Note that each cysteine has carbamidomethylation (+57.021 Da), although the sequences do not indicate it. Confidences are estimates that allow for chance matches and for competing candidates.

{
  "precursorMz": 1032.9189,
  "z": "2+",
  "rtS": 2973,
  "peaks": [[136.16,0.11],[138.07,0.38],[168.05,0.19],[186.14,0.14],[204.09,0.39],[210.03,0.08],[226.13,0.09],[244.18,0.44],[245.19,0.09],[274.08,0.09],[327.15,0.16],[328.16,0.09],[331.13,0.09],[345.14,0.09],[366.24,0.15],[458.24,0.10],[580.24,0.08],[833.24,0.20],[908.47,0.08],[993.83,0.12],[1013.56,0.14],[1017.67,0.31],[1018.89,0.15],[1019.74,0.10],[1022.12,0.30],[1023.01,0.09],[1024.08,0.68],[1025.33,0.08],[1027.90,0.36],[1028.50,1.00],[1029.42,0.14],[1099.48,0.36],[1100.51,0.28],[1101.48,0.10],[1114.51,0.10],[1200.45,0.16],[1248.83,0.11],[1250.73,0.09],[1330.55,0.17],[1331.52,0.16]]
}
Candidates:
1) ENTMCVNTPGSFM(+15.99)CICK (prob. 0.50)
2) ENTM(+15.99)CVNTPGSFMCICK (prob. 0.35)
Protein match: Protein kinase C-binding protein NELL2 (NELL2, Q99435); Location: 453-469
Ion assignments for the first candidate:
ion	m/z
b2-H2O	226.13
b2	244.18
b3-H2O	327.15
b3	345.14
b4-H2O	458.24
y4	580.24
prec-H2O^2	1024.08
y11	1330.55
y11 iso1	1331.52

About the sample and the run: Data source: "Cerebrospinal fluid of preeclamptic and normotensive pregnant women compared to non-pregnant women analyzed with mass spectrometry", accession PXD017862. The origin of the sample is Homo sapiens. Experimental condition: material: cerebrospinal fluid. Cleavage enzyme: trypsin. Spectrometer: Orbitrap Fusion Lumos. Fragment tolerance: 0.5 m/z.